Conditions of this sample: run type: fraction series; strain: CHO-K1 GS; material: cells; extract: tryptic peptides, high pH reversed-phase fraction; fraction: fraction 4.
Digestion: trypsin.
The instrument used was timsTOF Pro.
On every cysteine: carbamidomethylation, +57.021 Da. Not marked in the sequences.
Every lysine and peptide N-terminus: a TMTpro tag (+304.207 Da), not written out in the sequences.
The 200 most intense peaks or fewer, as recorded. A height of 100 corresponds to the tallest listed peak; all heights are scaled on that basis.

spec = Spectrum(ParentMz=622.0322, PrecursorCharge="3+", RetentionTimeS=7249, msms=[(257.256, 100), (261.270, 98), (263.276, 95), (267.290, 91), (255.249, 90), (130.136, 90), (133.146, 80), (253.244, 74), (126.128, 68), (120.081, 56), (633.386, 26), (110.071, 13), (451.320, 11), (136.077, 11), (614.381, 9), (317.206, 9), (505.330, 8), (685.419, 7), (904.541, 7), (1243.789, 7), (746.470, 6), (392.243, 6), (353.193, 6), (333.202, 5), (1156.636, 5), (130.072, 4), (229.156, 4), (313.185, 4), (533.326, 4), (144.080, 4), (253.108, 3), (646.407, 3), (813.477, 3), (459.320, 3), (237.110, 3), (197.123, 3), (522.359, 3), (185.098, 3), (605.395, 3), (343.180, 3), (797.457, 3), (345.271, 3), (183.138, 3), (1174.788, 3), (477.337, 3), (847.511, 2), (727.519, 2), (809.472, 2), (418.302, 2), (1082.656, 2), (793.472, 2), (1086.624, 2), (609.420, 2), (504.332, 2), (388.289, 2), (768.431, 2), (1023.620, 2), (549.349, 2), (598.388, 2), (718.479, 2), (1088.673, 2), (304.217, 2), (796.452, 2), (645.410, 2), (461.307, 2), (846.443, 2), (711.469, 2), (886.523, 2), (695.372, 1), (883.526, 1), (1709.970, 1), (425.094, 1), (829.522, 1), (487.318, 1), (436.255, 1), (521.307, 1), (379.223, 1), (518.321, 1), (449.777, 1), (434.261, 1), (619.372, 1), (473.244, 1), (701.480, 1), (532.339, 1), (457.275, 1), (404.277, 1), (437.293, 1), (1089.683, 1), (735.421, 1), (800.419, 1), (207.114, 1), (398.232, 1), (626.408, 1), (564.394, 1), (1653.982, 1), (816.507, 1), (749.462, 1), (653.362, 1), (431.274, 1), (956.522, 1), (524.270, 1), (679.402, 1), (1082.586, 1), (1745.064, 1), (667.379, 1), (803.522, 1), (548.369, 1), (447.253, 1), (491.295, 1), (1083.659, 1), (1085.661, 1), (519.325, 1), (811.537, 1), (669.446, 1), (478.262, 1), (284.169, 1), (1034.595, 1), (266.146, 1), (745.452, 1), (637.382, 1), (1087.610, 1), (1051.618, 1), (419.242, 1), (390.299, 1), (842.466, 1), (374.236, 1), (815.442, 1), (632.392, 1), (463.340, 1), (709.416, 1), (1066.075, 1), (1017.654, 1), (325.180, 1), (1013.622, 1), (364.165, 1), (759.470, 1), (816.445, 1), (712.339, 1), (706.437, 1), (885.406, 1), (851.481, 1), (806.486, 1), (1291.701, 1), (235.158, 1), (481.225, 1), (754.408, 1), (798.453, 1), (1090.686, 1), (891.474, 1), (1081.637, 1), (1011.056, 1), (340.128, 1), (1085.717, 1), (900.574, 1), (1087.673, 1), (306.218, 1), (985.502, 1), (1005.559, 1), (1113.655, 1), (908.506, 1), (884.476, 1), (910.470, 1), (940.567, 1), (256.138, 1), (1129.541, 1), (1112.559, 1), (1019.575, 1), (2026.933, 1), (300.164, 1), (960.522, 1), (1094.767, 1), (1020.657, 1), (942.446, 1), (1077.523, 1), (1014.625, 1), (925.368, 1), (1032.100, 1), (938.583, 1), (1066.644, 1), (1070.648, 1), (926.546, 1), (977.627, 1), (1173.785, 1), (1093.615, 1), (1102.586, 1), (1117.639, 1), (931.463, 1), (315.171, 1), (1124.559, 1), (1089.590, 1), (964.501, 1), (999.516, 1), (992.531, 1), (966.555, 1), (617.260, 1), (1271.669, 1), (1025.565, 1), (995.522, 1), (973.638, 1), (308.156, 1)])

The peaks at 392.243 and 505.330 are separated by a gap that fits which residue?
Difference 113.087, in line with leucine or isoleucine (L/I) (residue mass 113.084).

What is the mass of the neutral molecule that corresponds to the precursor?
(m/z − 1.00728) × 3 = 1863.075 Da.

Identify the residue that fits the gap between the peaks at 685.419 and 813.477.
The spacing comes out at 128.058. That corresponds to glutamine (Q), residue mass 128.059.

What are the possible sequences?
SLQLTGFQAYK
Estimated probability: 99%

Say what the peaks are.
120.08  imm. F
126.13  tag reporter
130.14  tag reporter
133.15  tag reporter
136.08  imm. Y
392.24  b1
451.32  y1
477.34  a2
487.32  b2-H2O
505.33  b2
605.40  a3
614.38  y2
633.39  b3
685.42  y3
718.48  a4
746.47  b4
796.45  y4-NH3
813.48  y4
847.51  b5
886.52  b6-H2O
904.54  b6
1051.62  b7

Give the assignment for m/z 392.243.
It is b1 at m/z 392.243: the first residue (S), charge 1+.

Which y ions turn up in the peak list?
y1, y2, y3 and y4.

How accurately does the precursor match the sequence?
-0.2 ppm, based on a calculated m/z of 622.0323.

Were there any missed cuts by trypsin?
No missed cleavages.